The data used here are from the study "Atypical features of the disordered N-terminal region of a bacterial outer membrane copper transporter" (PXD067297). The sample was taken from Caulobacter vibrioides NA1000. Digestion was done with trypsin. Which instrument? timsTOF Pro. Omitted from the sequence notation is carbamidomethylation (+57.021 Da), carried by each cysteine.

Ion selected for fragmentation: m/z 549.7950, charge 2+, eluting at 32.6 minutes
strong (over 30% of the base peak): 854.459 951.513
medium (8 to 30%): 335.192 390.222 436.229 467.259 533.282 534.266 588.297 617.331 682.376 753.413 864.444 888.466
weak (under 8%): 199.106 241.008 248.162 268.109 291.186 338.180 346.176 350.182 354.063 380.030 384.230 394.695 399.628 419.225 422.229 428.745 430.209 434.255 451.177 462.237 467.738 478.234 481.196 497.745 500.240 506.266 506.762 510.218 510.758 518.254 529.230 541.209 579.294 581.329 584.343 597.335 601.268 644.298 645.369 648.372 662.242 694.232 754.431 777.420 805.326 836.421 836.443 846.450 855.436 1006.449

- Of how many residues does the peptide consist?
  Number of residues: 10.

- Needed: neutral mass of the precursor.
  A neutral mass of 1097.575 Da follows from (m/z − 1.00728) × 2.

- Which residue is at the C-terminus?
  K, that is, lysine.

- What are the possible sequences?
  FPTATFVSTK
P(correct): 99%

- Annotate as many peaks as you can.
    248.162 y2 +TK
  335.192 y3 +S
  581.329 y5 +FV
  682.376 y6 +T
  753.413 y7 +A
  854.459 y8 +T
  951.513 y9 +P
  346.176 b3 +FPT
  836.443 y8-18
  419.225 y8-17^2
  467.259 y9-18^2
  199.106 internal PT
  617.331 internal PTATFV

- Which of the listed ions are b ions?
  b3.

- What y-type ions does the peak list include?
  y2, y3, y5, y6, y7, y8 and y9.

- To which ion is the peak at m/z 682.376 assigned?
  Ion y6 is the peak at m/z 682.376: the last 6 residues (TFVSTK), charge 1+.